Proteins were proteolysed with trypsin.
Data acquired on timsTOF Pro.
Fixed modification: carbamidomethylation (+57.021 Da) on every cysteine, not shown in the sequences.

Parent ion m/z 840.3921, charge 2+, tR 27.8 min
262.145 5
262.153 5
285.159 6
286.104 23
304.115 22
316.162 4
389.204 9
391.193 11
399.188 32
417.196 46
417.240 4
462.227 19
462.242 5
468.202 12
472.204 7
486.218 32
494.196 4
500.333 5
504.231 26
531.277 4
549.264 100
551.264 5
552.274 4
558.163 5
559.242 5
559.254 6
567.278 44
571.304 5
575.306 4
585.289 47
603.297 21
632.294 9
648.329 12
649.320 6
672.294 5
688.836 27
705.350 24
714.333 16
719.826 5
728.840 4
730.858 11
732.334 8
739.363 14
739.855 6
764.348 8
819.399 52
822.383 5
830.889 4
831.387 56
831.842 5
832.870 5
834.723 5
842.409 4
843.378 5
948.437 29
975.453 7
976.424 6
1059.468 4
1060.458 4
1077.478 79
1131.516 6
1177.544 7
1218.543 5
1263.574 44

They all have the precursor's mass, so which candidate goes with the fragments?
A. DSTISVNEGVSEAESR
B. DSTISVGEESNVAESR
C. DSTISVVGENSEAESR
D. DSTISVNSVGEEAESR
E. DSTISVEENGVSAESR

E
Matching b and y ions: 13 for A, 13 for B, 13 for C, 13 for D and 20 for E.

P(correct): 0.99
Explained peaks:
549.264	y5
1077.478	y10
831.387	precursor-18^2
819.399	y8
585.289	b6-18
417.196	b4
1263.574	y12
486.218	b5-18
399.188	b4-18
948.437	y9
688.836	y13^2
504.231	b5
705.350	y7
286.104	b3-18
304.115	b3
603.297	b6
462.227	y4
714.333	b7-18
739.363	y14^2
648.329	y6
730.858	y14-17^2
391.193	y3
632.294	y12^2
389.204	a4
732.334	b7
472.204	int(VEEN)
1131.516	b11
843.378	b8-18
1218.543	b12
262.153	y2
1059.468	y10-18
1060.458	y10-17
575.306	a6